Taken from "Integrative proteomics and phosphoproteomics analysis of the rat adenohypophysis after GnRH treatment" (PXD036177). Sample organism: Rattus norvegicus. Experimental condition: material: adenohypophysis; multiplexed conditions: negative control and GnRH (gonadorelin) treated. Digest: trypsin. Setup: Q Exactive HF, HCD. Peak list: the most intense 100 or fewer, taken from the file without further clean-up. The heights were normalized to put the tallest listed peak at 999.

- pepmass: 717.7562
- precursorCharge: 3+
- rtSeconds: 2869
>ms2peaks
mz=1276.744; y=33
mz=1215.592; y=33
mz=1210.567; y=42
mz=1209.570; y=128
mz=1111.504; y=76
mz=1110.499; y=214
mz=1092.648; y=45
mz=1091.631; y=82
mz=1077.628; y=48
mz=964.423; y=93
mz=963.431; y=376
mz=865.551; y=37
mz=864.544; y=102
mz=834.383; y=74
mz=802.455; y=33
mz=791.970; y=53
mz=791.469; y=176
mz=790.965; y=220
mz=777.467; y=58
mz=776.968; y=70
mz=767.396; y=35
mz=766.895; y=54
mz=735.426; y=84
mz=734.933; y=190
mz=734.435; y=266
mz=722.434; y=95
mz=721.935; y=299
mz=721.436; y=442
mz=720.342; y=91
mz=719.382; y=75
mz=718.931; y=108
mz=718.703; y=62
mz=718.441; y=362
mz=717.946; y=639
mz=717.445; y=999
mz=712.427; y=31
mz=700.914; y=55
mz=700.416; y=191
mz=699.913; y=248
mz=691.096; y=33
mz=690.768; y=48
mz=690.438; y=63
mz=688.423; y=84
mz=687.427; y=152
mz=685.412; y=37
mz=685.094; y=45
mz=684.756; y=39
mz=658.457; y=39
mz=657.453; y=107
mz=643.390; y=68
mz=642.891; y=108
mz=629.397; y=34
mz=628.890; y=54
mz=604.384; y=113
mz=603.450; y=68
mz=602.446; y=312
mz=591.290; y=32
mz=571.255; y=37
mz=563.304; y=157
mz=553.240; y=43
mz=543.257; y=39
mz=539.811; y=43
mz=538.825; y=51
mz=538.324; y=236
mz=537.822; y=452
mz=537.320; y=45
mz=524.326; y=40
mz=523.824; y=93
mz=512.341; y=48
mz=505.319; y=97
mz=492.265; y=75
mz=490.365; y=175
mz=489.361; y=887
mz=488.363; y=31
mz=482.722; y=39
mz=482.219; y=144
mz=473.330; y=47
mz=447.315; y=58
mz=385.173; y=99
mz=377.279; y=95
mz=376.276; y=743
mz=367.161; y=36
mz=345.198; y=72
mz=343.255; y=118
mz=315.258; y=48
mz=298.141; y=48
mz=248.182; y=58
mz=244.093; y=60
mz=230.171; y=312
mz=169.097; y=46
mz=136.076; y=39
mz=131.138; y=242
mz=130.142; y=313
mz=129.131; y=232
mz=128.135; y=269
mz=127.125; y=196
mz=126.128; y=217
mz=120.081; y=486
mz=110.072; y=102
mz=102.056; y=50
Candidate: (+229.16)-DFAPGK(+229.16)PLNC(+47.98)IIK(+229.16)
How sure: high
Next best: none in contention
Elemental formula: C89[13C]12H166N19[15N]3O26S
Monoisotopic mass: 2150.2378 Da
Error: +4.2 ppm
Cleavages seen: 9 of 12
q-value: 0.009
Protein: Aconitate hydratase, mitochondrial (Aco2, Q9ER34)
Organism: Rattus norvegicus
Stretches of unproven order: P4-K6, P7-L8
Peak identities: {"120.081": "immonium F", "126.128": "tag reporter", "127.125": "tag reporter", "128.135": "tag reporter", "129.131": "tag reporter", "130.142": "tag reporter", "131.138": "tag reporter", "169.097": "internal-AP", "230.171": "tag ion", "345.198": "b1", "376.276": "y1", "377.279": "y1 isotope", "489.361": "y2", "490.365": "y2 isotope", "492.265": "b2", "512.341": "internal-PGK(+229.16)", "537.822": "b6^2", "538.324": "b6^2 isotope", "538.825": "b6^2 2nd isotope", "563.304": "b3", "602.446": "y3", "603.450": "y3 isotope", "642.891": "b8^2", "643.390": "b8^2 isotope", "699.913": "b9^2", "700.416": "b9^2 isotope", "700.914": "b9^2 2nd isotope", "735.426": "y4-H2O", "766.895": "b10-NH3^2", "767.396": "b10-NH3^2 isotope", "1077.628": "y7"}